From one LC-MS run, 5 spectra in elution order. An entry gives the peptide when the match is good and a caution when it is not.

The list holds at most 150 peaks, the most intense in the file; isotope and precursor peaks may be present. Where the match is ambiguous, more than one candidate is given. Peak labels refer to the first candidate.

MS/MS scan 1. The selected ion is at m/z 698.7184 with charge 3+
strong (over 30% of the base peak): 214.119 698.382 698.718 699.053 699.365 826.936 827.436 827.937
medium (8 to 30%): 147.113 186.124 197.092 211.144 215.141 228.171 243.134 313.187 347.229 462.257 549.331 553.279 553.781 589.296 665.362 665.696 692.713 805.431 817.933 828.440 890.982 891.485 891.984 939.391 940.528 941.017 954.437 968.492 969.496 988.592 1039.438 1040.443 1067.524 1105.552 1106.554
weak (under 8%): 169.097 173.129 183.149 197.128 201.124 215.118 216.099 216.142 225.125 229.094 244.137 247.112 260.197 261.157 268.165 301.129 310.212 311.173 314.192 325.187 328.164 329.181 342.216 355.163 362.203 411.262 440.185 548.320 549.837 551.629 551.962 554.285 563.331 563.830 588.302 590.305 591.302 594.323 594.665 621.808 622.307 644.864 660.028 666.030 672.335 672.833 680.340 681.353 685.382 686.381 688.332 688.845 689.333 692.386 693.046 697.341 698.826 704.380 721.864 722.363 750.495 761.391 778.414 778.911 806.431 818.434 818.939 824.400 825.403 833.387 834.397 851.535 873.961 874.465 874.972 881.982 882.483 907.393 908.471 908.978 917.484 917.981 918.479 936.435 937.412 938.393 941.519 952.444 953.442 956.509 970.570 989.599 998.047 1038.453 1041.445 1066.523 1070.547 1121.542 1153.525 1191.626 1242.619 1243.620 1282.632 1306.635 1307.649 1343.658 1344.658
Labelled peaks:
y(1): 147.113
internal VT-CO: 173.129
internal PL-CO: 183.149
a(2): 186.124
b(2)-NH3: 197.092
internal TL-H2O: 197.128
internal VT: 201.124
internal PL: 211.144
b(2): 214.119
internal TL: 215.141
internal TL+i: 216.142
internal LE-H2O: 225.125
internal VK: 228.171
internal LE: 243.134
internal LE+i: 244.137
y(2): 260.197
b(5)-NH3^2: 261.157
internal HY: 301.129
internal PLV: 310.212
b(3): 313.187
b(3)+i: 314.192
internal NVK: 342.216
y(3): 347.229
internal PLVT: 411.262
y(4): 462.257
internal PLVTH: 548.320
y(9)^2: 553.279
y(9)^2+i: 553.781
y(9)^2+2i: 554.285
b(10)^2: 563.331
b(10)^2+i: 563.830
y(5): 591.302
y(15)^3: 594.323
y(10)^2: 621.808
y(10)^2+i: 622.307
b(11)^2: 644.864
y(17)^3: 665.362
y(17)^3+i: 665.696
y(17)^3+2i: 666.030
y(11)^2: 672.335
y(11)^2+i: 672.833
internal PLVTHH: 685.382
internal PLVTHH+i: 686.381
prec-H2O^3: 692.386
prec-NH3^3: 692.713
prec-NH3^3+i: 693.046
prec^3: 698.382
prec^3+i: 698.718
prec^3+2i: 699.053
y(6): 704.380
y(12)^2: 721.864
y(12)^2+i: 722.363
b(7): 750.495
y(13)^2: 778.414
y(13)^2+i: 778.911
y(7): 805.431
y(7)+i: 806.431
y(14)-H2O^2: 817.933
y(14)-H2O^2+i: 818.434
y(14)-H2O^2+2i: 818.939
y(14)^2: 826.936
y(14)^2+i: 827.436
y(14)^2+2i: 827.937
y(14)^2+3i: 828.440
b(8): 851.535
b(15)^2: 873.961
b(15)^2+i: 874.465
b(15)^2+2i: 874.972
y(15)-H2O^2: 881.982
y(15)-H2O^2+i: 882.483
y(15)^2: 890.982
y(15)^2+i: 891.485
y(15)^2+2i: 891.984
b(16)-H2O^2: 908.471
b(16)-H2O^2+i: 908.978
b(16)^2: 917.484
b(16)^2+i: 917.981
b(16)^2+2i: 918.479
y(16)^2: 940.528
y(8): 968.492
y(8)+i: 969.496
b(9): 988.592
b(9)+i: 989.599
y(9): 1105.552
y(9)+i: 1106.554
y(10): 1242.619
y(10)+i: 1243.620
y(11): 1343.658
y(11)+i: 1344.658
Potential peptides:
#1 VNVKPLVTHHYTLEDSLK as its M+1 isotope - almost certain, 99%

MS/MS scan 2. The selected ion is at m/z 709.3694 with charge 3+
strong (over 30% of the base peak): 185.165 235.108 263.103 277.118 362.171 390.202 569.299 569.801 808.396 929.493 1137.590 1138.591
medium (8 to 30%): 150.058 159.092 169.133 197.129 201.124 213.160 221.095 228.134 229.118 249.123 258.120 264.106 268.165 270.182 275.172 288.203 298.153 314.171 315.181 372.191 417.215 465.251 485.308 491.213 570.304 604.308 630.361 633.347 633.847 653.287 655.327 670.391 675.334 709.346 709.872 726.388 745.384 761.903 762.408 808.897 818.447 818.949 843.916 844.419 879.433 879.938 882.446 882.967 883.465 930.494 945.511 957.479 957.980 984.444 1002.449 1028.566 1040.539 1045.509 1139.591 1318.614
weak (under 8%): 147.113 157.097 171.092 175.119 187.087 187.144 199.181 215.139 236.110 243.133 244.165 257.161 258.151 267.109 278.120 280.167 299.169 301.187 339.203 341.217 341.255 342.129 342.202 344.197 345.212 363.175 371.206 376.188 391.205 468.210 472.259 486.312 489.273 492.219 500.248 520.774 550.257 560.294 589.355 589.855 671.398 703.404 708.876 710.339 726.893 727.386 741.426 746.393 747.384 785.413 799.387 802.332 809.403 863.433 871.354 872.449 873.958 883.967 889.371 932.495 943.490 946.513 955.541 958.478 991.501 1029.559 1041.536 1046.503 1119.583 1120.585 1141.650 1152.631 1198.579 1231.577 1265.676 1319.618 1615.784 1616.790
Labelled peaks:
y(1): 147.113
immonium W: 159.092
internal VE-CO: 201.124
internal EL-CO: 215.139
internal VE: 229.118
a(2): 235.108
a(2)+i: 236.110
internal EL: 243.133
y(2)-H2O: 257.161
b(2): 263.103
b(2)+i: 264.106
y(2): 275.172
internal ELA: 314.171
internal WK: 315.181
internal PIQ: 339.203
internal VEL: 342.202
b(3): 362.171
b(3)+i: 363.175
internal LAW: 371.206
internal FVE: 376.188
internal PPASD: 468.210
y(4): 485.308
y(4)+i: 486.312
internal FVEL: 489.273
b(4): 491.213
b(4)+i: 492.219
internal ELAW: 500.248
y(11)^2: 520.774
y(12)-H2O^2: 560.294
y(12)^2: 569.299
y(12)^2+i: 569.801
y(12)^2+2i: 570.304
y(13)^2: 633.347
y(13)^2+i: 633.847
y(7): 670.391
y(7)+i: 671.398
b(6): 675.334
y(14)^2: 726.388
y(14)^2+i: 726.893
y(15)^2: 761.903
y(15)^2+i: 762.408
y(8): 785.413
y(16)^2: 818.447
y(16)^2+i: 818.949
y(9): 872.449
y(17)-H2O^2: 873.958
y(17)^2: 882.967
y(17)^2+i: 883.465
y(17)^2+2i: 883.967
y(18)^2: 932.495
y(10): 943.490
y(11): 1040.539
y(11)+i: 1041.536
y(12)-H2O: 1119.583
y(12)-H2O+i: 1120.585
y(12): 1137.590
y(12)+i: 1138.591
y(12)+2i: 1139.591
y(13): 1265.676
Potential peptides:
#1 DFVELAWKPPASDGGAPIQK - more likely than not, 75%
#2 something else - less likely, 25%

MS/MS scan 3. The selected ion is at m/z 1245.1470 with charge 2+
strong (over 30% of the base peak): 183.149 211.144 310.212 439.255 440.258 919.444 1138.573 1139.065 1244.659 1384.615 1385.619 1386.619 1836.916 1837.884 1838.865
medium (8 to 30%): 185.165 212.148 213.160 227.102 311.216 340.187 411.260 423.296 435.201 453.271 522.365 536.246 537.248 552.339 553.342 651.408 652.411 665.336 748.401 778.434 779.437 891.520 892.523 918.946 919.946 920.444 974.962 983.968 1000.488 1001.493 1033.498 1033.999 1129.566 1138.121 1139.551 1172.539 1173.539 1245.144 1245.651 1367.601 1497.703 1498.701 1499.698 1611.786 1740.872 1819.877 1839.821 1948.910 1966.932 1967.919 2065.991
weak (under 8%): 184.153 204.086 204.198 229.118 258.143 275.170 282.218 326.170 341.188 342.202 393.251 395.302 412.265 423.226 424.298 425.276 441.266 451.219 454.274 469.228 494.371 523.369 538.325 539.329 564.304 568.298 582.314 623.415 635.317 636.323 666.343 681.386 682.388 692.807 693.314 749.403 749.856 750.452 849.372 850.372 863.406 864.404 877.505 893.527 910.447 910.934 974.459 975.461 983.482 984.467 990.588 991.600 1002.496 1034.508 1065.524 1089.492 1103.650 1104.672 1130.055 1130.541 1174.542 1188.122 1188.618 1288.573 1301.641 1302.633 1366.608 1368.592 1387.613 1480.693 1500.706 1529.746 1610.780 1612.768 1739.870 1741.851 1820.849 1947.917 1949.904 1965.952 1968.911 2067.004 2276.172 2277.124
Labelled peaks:
a(2): 185.165
b(2): 213.160
y(2)-NH3: 258.143
y(2): 275.170
a(3): 282.218
b(3): 310.212
b(3)+i: 311.216
internal VEP: 326.170
internal PEI: 340.187
internal PEI+i: 341.188
internal IVE: 342.202
a(4): 395.302
b(4): 423.296
b(4)+i: 424.298
y(3): 435.201
internal PIVE: 439.255
internal PIVE+i: 440.258
internal PEIL: 453.271
internal PEIL+i: 454.274
internal EPEI: 469.228
a(5): 494.371
b(5): 522.365
b(5)+i: 523.369
y(4): 536.246
y(4)+i: 537.248
a(6): 623.415
y(5): 635.317
y(5)+i: 636.323
b(6): 651.408
b(6)+i: 652.411
y(12)^2: 692.807
y(12)^2+i: 693.314
y(6): 748.401
y(6)+i: 749.403
b(8): 877.505
y(16)^2: 918.946
y(16)^2+i: 919.444
y(16)^2+2i: 919.946
y(16)^2+3i: 920.444
y(17)-H2O^2: 974.459
y(17)-NH3^2: 974.962
y(17)-NH3^2+i: 975.461
b(9): 990.588
b(9)+i: 991.600
y(8): 1000.488
y(8)+i: 1001.493
y(8)+2i: 1002.496
y(20)-NH3^2: 1129.566
y(10): 1172.539
y(10)+i: 1173.539
y(10)+2i: 1174.542
y(12)-H2O: 1366.608
y(12)-NH3: 1367.601
y(12)-NH3+i: 1368.592
y(12): 1384.615
y(12)+i: 1385.619
y(12)+2i: 1386.619
y(12)+3i: 1387.613
y(13): 1497.703
y(13)+i: 1498.701
y(13)+2i: 1499.698
y(13)+3i: 1500.706
y(14): 1610.780
y(14)+i: 1611.786
b(16): 1739.870
b(16)+i: 1740.872
y(17)-H2O: 1947.917
y(17)-NH3: 1948.910
y(17)-NH3+i: 1949.904
Potential peptides:
#1 IVPIVEPEILPDGDHDLVTC[+57.0215]QK as its M+2 isotope - almost certain, 99%

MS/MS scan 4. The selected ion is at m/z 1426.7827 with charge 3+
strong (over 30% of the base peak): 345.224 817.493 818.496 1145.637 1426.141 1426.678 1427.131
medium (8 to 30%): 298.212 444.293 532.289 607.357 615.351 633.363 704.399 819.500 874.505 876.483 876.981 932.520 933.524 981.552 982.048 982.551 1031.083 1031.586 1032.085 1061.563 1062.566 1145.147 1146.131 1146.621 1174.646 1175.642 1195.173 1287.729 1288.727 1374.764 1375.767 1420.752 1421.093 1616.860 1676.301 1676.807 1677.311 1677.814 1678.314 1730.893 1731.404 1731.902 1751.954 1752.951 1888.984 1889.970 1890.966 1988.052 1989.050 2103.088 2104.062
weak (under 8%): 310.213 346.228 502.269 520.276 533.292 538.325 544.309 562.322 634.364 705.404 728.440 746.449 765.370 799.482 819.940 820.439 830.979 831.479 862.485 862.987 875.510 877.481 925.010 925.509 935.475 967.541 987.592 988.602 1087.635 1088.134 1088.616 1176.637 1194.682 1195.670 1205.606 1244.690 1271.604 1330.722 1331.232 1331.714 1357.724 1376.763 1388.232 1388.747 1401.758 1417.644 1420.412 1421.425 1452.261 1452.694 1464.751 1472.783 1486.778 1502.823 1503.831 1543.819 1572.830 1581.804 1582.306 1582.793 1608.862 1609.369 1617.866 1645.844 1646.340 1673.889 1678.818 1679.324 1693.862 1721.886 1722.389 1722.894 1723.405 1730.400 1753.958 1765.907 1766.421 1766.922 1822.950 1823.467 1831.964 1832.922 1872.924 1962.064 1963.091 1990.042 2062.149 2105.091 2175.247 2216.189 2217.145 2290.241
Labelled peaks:
b(3): 298.212
internal PIV: 310.213
y(3): 345.224
y(3)+i: 346.228
y(4): 444.293
internal PIVLD: 538.325
b(5)-H2O: 544.309
b(5): 562.322
y(5): 607.357
b(6)-H2O: 615.351
b(6): 633.363
b(6)+i: 634.364
b(7)-H2O: 728.440
b(7): 746.449
b(8)-H2O: 799.482
b(8): 817.493
b(8)+i: 818.496
b(8)+2i: 819.500
b(15)^2: 819.940
b(15)^2+i: 820.439
b(9): 874.505
b(9)+i: 875.510
b(16)^2: 876.483
b(16)^2+i: 876.981
b(16)^2+2i: 877.481
b(17)^2: 925.010
b(17)^2+i: 925.509
y(8): 932.520
y(8)+i: 933.524
b(18)^2: 981.552
b(18)^2+i: 982.048
b(18)^2+2i: 982.551
b(10): 987.592
b(10)+i: 988.602
b(19)^2: 1031.083
b(19)^2+i: 1031.586
b(19)^2+2i: 1032.085
y(9): 1061.563
y(9)+i: 1062.566
b(20)^2: 1087.635
b(20)^2+i: 1088.134
b(21)^2: 1145.147
y(10): 1174.646
y(10)+i: 1175.642
y(10)+2i: 1176.637
b(22)^2: 1194.682
y(11): 1287.729
y(11)+i: 1288.727
b(25)^2: 1330.722
b(25)^2+i: 1331.232
y(12)-NH3: 1357.724
y(12): 1374.764
y(12)+i: 1375.767
y(12)+2i: 1376.763
prec-NH3^3: 1420.412
prec-NH3^3+i: 1420.752
prec-NH3^3+2i: 1421.093
prec-NH3^3+3i: 1421.425
b(28)-NH3^2: 1486.778
y(13): 1502.823
y(13)+i: 1503.831
y(28)-NH3^2: 1572.830
y(14): 1616.860
y(14)+i: 1617.866
b(32)-NH3^2: 1721.886
b(32)-NH3^2+i: 1722.389
b(32)-NH3^2+2i: 1722.894
b(32)-NH3^2+3i: 1723.405
b(32)^2: 1730.400
y(15): 1730.893
y(15)+i: 1731.902
b(16): 1751.954
b(16)+i: 1752.951
b(16)+2i: 1753.958
y(32)^2: 1765.907
y(32)^2+i: 1766.421
y(32)^2+2i: 1766.922
y(16): 1831.964
y(17): 1888.984
b(18): 1962.064
y(18): 1988.052
y(18)+i: 1989.050
y(18)+2i: 1990.042
y(19): 2103.088
y(20): 2216.189
Potential peptides:
#1 LALYTALAGIKPHEC[+57.0215]LPIVLDVGTNNQSLLEDPLYVGLR as its M+2 isotope - about even, 50%
#2 LALYTALAGIKPHEC[+57.0215]LPIVLDVGTN[+0.9840]NQSLLEDPLYVGLR as its M+1 isotope - about even, 40%
#3 LALYTALAGIKPHEC[+57.0215]LPIVLDVGTNN[+0.9840]QSLLEDPLYVGLR as its M+1 isotope - less likely, 10%

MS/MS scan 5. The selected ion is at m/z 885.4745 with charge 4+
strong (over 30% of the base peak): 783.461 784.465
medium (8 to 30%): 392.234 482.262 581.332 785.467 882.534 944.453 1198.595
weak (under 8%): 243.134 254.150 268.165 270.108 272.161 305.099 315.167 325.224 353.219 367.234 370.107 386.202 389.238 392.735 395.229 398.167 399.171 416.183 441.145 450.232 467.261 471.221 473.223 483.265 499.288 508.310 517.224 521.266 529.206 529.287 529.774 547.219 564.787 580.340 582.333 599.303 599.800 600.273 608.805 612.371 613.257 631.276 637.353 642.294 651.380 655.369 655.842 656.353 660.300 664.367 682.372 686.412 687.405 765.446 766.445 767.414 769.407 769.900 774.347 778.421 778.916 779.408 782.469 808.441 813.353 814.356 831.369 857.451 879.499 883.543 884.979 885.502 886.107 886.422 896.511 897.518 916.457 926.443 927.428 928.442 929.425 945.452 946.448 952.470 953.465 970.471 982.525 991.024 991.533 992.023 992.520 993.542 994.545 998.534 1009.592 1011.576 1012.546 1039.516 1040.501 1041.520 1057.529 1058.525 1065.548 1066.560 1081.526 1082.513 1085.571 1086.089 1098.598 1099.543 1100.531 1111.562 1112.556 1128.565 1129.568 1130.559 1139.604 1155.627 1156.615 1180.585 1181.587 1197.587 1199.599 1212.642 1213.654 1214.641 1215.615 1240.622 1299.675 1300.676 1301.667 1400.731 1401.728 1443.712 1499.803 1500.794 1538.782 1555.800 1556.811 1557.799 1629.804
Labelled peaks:
internal IE: 243.134
internal LAS-H2O: 254.150
b(3)-H2O: 270.108
internal LAS: 272.161
internal SLN: 315.167
internal LPAA: 353.219
internal ASLN: 386.202
y(3): 389.238
y(7)^2: 392.234
y(7)^2+i: 392.735
internal PPSI: 395.229
b(4)-H2O: 398.167
b(4)-H2O+i: 399.171
b(4): 416.183
internal PAAIE: 482.262
internal PAAIE+i: 483.265
internal PPSIL: 508.310
b(5)-H2O: 529.206
b(5): 547.219
internal PAAIEV: 581.332
internal PAAIEV+i: 582.333
internal PPSILE: 637.353
b(6)-H2O: 642.294
b(6): 660.300
y(6): 686.412
y(7)-H2O: 765.446
y(7)-H2O+i: 766.445
b(7): 774.347
y(7): 783.461
y(7)+i: 784.465
y(7)+2i: 785.467
b(8)-H2O: 813.353
b(8)-NH3: 814.356
b(8): 831.369
y(8): 882.534
y(8)+i: 883.543
a(9): 916.457
b(9)-H2O: 926.443
b(9)-NH3: 927.428
b(9): 944.453
b(9)+i: 945.452
b(9)+2i: 946.448
y(20)-NH3^2: 982.525
y(20)^2: 991.024
y(20)^2+i: 991.533
y(9)-H2O: 993.542
y(9)-H2O+i: 994.545
y(9): 1011.576
b(10)-H2O: 1039.516
b(10)-NH3: 1040.501
b(10): 1057.529
b(10)+i: 1058.525
y(10): 1098.598
b(11)-NH3: 1111.562
b(11)-NH3+i: 1112.556
b(11): 1128.565
b(11)+i: 1129.568
y(11): 1155.627
b(12)-H2O: 1197.587
b(12)-NH3: 1198.595
b(12)-NH3+i: 1199.599
y(12): 1212.642
y(12)+i: 1213.654
b(12): 1215.615
y(13): 1299.675
y(13)+i: 1300.676
y(14): 1400.731
y(14)+i: 1401.728
y(15): 1499.803
y(15)+i: 1500.794
b(15)-NH3: 1538.782
b(15): 1555.800
b(15)+i: 1556.811
Potential peptides:
#1 EASQMLNGLLASLNLPAAIEVTSGGSEVPPSILEK as its M+3 isotope - more likely than not, 80%
#2 EASQMLNGLLASLN[+0.9840]LPAAIEVTSGGSEVPPSILEK as its M+2 isotope - less likely, 20%

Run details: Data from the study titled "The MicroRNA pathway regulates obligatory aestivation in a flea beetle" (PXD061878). Sampled organism(s): Psylliodes chrysocephalus. Sample conditions: material: whole body, adult females (pool of 4). The proteins were cleaved with trypsin. Instrument and fragmentation method: Q Exactive, HCD.